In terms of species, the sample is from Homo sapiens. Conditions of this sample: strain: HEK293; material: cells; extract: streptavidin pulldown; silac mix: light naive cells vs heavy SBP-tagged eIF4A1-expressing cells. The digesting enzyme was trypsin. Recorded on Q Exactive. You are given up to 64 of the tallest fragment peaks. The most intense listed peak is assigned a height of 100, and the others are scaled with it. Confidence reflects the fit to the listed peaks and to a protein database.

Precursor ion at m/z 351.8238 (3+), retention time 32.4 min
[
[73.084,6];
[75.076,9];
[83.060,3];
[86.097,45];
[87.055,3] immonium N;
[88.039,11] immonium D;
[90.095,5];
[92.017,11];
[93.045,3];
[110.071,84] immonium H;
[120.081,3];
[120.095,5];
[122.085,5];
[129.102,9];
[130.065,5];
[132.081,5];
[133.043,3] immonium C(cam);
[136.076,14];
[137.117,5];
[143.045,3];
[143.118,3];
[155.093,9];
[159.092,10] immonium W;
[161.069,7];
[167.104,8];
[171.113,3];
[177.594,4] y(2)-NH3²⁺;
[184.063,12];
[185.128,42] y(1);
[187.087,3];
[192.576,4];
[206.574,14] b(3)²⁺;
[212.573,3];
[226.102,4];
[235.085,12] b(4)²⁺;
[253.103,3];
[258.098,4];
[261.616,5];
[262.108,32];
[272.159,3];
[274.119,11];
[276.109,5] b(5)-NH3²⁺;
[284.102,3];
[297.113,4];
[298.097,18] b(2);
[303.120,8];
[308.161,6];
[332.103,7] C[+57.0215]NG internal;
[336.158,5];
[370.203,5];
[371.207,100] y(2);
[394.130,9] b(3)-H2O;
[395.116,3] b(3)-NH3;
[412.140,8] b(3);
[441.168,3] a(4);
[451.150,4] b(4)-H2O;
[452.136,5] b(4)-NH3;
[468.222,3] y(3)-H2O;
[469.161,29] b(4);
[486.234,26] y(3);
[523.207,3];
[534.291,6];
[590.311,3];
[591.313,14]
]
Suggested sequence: HC[+57.0215]NGVDWR[+10.0083], almost certain
Modifications: carbamidomethylation on C2 and a heavy SILAC label on R8
Chemical formula: C37[13C]6H62N12[15N]4O13S
Error: +1.0 ppm
Matched intensity: 57%
Cleavages seen: 6 of 7
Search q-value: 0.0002
Organism: Homo sapiens
Precursor neutral mass: 1052.450 Da